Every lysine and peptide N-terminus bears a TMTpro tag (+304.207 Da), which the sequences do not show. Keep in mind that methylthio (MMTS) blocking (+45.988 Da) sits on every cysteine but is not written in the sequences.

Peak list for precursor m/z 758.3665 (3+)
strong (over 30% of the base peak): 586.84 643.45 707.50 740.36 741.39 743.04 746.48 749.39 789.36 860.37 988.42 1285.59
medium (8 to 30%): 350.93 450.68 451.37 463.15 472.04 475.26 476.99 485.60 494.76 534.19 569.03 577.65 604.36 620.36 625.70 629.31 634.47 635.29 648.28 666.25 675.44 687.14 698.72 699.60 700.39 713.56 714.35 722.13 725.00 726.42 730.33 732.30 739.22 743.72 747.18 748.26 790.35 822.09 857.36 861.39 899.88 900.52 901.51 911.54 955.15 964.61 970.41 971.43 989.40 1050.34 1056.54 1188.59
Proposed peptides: {"GHNSSNSPSLQAGGAEGAGDR": "99%"}
Bonds covered: 9 of 20
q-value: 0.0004
Species: Homo sapiens
Residues whose order the peaks leave open: G1-S4, S5-N6, S7-P8, L10-Q11, G14-A15, G17-R21
Marked peaks: b4++ (350.93) | b6++ (451.37) | y5 (475.26) | y11++ or b7++ (494.76) | b9++ (586.84) | y6 (604.36) | b10-H2O++ or y14-H2O++ (634.47) | y14++ or b10++ (643.45) | y15++ (687.14) | b11++ (707.50) | y8 (732.30) | b12++ (743.04) | y9 (789.36) | y9 13C (790.35) | y10 (860.37) | y10 13C (861.39) | b16++ (899.88) | b6 (901.51) | b7-H2O or y11-H2O (970.41) | y11 or b7 (988.42) | y13 (1188.59) | y14 or b10 (1285.59)

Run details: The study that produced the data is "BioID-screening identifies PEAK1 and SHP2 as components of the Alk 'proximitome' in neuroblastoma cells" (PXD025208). The material is from Homo sapiens. Conditions of this sample: strain: neuroblastoma cell line expressing inducible ALK-BirA*; material: cells; extract: streptavidin pull-down of biotinylated proteins. Cleavage enzyme: trypsin. Instrument: Orbitrap Fusion Lumos, CID. Fragment m/z values are accurate only to about 0.5.